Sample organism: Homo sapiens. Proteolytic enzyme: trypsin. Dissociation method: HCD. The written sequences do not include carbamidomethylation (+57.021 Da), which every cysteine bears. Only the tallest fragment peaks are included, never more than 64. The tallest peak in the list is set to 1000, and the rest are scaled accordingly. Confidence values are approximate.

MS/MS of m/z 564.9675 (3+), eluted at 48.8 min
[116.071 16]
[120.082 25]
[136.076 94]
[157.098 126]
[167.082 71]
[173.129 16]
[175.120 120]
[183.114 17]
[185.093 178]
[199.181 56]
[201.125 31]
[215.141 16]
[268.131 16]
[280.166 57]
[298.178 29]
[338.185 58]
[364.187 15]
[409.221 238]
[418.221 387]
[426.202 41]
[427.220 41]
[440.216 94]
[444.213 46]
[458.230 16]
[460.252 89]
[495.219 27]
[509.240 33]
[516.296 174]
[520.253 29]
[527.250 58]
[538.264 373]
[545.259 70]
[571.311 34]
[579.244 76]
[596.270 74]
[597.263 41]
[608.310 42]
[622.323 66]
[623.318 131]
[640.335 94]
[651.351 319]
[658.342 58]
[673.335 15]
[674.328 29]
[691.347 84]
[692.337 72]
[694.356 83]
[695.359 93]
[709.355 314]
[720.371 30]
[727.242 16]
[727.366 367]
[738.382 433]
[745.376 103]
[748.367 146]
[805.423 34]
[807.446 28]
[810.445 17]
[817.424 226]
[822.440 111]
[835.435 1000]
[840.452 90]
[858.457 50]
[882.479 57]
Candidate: SPSTATLSLPSLEAYR (confident)
Mods: none
Intensity explained: 70%
Source protein: Nuclear factor of activated T-cells, cytoplasmic 1 (NFATC1, O95644)
Position in protein: 151-166
Organism: Homo sapiens
Precursor neutral mass: 1691.881 Da
Matched peaks:
ion	m/z
y1	175.120
y2	338.185
y3	409.221
y4	538.264
y5	651.351
y6	738.382
y7	835.435
y7 2+	418.221
b2	185.093
b5	444.213
b6	545.259
b7	658.342
b8	745.376
b9	858.457
y4-H2O	520.253
y6-H2O	720.371
y7-H2O	817.424
b2-H2O	167.082
b5-H2O	426.202
b6-H2O	527.250
b7-H2O	640.335
b8-H2O	727.366
b9-H2O	840.452
a2	157.098
int. LS-CO	173.129
int. LS-H2O	183.114
int. LS	201.125
int. TL	215.141
int. SLP-H2O	280.166
int. SLP	298.178
int. PSLE	427.220
int. PSTAT	458.230
int. PSTATL	571.311
immonium Y	136.076